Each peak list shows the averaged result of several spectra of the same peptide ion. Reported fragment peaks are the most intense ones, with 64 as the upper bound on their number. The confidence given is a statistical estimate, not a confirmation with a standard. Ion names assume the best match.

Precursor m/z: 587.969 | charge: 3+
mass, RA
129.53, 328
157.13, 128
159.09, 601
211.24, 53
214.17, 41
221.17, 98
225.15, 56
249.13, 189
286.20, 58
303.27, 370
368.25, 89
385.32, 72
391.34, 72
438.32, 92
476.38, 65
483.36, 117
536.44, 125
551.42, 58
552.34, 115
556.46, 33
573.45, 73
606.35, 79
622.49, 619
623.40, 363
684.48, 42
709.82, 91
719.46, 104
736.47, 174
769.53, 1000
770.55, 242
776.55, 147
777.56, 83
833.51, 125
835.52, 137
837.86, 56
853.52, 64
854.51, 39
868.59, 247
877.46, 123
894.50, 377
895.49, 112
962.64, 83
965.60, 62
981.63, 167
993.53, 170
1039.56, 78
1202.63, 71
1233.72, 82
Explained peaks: 303.27 (y3 +GVK); 622.49 (y6 +GYV); 769.53 (y7 +F); 868.59 (y8 +V); 981.63 (y9 +L); 1233.72 (y11 +HD); 709.82 (y13^2+ +AN); 837.86 (y16^2+ +AAN); 159.09 (b2 +SA); 391.34 (b8^2+); 894.50 (b9 +L); 993.53 (b10 +V); 286.20 (y3-NH3); 877.46 (b9-NH3); 965.60 (a10); 770.55 (y7 13C); 895.49 (b9 13C)
ID: SAANANHDLVFGYVGVK
Chance of being right: 99%
PTMs: none | Elemental formula: C79H120N22O24

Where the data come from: Origin (species): Zea mays. Fragmentation | HCD. Low-resolution MS/MS; allow 0.5 m/z on fragment masses.